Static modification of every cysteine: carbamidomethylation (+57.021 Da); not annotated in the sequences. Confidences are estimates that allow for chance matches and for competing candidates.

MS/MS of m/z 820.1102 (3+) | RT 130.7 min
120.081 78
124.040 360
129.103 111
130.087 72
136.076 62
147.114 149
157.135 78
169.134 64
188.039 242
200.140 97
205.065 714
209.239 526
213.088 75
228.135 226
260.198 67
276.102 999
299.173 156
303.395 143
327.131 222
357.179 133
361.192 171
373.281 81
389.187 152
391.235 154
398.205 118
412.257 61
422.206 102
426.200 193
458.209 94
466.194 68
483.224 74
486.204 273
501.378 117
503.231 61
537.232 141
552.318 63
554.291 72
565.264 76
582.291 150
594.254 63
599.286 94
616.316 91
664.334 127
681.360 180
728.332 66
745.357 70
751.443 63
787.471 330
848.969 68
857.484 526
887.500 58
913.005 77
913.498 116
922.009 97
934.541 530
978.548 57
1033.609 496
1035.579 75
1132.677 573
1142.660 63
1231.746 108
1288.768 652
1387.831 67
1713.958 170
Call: GM(+15.99)ALNLEPDNVGVVVFGNDKLIK
Est. probability: 99%
Also possible: n/a
Modifications: oxidation on M2
Molecular formula: C109H180N28O34S
Calculated mass: 2457.2937 Da
Precursor error: +6.1 ppm
Share of listed intensity explained: 78%
Cleavages seen: 18 of 22
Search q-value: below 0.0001
Protein match: ATP synthase subunit alpha, mitochondrial (blw, P35381)
Species: Drosophila melanogaster
Observed mass: 2457.309 Da
Fragment ions:
120.081 78 imm(F)
124.040 360 none
129.103 111 y1-H2O
130.087 72 y1-NH3
136.076 62 none
147.114 149 y1
157.135 78 none
169.134 64 none
188.039 242 none
200.140 97 internal LN-CO
205.065 714 b2
209.239 526 none
213.088 75 internal PD
228.135 226 internal LN
260.198 67 y2
276.102 999 b3
299.173 156 internal ALN
303.395 143 none
327.131 222 internal PDN
357.179 133 internal NLE
361.192 171 a4
373.281 81 y3
389.187 152 b4
391.235 154 none
398.205 118 none
412.257 61 internal ALNL
422.206 102 none
426.200 193 internal PDNV
458.209 94 none
466.194 68 none
483.224 74 internal PDNVG
486.204 273 b5-NH3
501.378 117 y4
503.231 61 b5
537.232 141 none
552.318 63 b6-CH4SO
554.291 72 none
565.264 76 none
582.291 150 internal PDNVGV
594.254 63 none
599.286 94 b6-NH3
616.316 91 b6
664.334 127 none
681.360 180 b7-CH4SO
728.332 66 b7-NH3
745.357 70 b7
751.443 63 y14^2+
787.471 330 y7
848.969 68 y16-NH3^2+
857.484 526 y16^2+
887.500 58 none
913.005 77 y17-H2O^2+
913.498 116 y17-NH3^2+
922.009 97 y17^2+
934.541 530 y8
978.548 57 y18^2+
1033.609 496 y9
1035.579 75 y19^2+
1132.677 573 y10
1142.660 63 none
1231.746 108 y11
1288.768 652 y12
1387.831 67 y13
1713.958 170 y16

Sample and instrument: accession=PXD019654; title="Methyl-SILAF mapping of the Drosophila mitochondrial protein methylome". The sample was taken from Drosophila melanogaster. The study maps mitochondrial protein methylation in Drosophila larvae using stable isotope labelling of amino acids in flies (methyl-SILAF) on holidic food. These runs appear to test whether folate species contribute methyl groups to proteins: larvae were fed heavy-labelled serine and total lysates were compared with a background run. The proteins were cleaved with trypsin. The spectra were recorded with HCD fragmentation.